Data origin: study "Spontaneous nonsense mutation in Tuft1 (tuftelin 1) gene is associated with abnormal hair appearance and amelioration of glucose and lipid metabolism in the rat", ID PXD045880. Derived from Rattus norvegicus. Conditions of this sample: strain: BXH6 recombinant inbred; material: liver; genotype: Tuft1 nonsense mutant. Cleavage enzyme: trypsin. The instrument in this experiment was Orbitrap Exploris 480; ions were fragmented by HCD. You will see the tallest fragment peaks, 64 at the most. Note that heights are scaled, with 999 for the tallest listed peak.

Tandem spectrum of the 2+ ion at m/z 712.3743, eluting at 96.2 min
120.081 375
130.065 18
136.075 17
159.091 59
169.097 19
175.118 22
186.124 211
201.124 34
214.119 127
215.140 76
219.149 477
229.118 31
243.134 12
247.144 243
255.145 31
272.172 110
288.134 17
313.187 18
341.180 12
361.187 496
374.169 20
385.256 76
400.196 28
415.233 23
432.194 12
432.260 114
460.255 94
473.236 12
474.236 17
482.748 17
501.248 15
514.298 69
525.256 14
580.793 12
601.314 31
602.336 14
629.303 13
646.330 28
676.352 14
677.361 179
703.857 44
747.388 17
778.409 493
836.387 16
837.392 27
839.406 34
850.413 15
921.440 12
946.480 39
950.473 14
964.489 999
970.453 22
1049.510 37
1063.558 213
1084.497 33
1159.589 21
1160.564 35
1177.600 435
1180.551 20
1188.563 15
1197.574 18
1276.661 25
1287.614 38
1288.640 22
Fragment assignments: y1 +R 175.118; y2 +P 272.172; y3 +L 385.256; y4 +E 514.298; y5 +Y 677.361; y6 +T 778.409; y7 +W 964.489; y7 2+ 482.748; y8 +V 1063.558; y9 +N 1177.600; y10 +V 1276.661; b2 +FV 247.144; b3 +N 361.187; b4 +V 460.255; b5 +W 646.330; b6 +T 747.388; y2-NH3 255.145; y7-H2O 946.480; y7-NH3 2+ 474.236; y9-H2O 1159.589; y9-NH3 1160.564; y9-NH3 2+ 580.793; b5-NH3 629.303; a2 219.149; a4 432.260; precursor-NH3 2+ 703.857; VN-CO internal 186.124; VN internal 214.119; EL-CO internal 215.140; EL internal 243.134; WT internal 288.134; VNV internal 313.187; NVW internal 400.196; NVWT internal 501.248; imm F 120.081; imm Y 136.075; imm W 159.091
Candidate sequences:
  FVNVWTYELPR (prob. 0.99)
Chemical formula: C69H98N16O17; Calculated monoisotopic mass: 1422.7296 Da; Order taken from the database: none